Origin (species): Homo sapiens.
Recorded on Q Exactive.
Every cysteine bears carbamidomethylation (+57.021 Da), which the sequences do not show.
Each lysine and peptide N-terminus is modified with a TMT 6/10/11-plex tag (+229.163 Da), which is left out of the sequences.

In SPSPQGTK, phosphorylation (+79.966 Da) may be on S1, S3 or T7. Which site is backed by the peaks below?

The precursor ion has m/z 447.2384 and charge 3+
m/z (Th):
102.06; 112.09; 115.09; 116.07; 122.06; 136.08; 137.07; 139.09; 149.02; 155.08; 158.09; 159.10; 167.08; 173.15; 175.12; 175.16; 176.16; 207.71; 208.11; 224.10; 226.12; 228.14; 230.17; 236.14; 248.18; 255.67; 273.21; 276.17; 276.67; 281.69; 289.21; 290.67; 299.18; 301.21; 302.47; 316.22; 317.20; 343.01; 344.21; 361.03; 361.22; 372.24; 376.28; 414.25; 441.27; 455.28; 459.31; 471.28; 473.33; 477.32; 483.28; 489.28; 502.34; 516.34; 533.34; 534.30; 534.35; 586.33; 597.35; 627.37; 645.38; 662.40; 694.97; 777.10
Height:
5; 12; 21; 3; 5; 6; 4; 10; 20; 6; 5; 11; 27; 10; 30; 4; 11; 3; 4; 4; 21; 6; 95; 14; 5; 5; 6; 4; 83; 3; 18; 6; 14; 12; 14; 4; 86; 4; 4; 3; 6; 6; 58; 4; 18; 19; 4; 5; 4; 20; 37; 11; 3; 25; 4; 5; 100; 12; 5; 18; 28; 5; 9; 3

Answer: S3 (SPS(+79.97)PQGTK). S3 accounts for b1 at 317.20 and b2 at 414.25, which S1 cannot do. The evidence from y2 at 477.32, y3 at 534.35 and y4 at 662.40 fits S3 and not T7.

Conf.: 99%
Matched peaks: 376.28 = y1, 477.32 = y2, 534.35 = y3, 662.40 = y4, 317.20 = b1, 414.25 = b2, 459.31 = y2-H2O, 516.34 = y3-H2O, 645.38 = y4-NH3, 483.28 = b3-H3PO4, 289.21 = a1, 230.17 = intact tag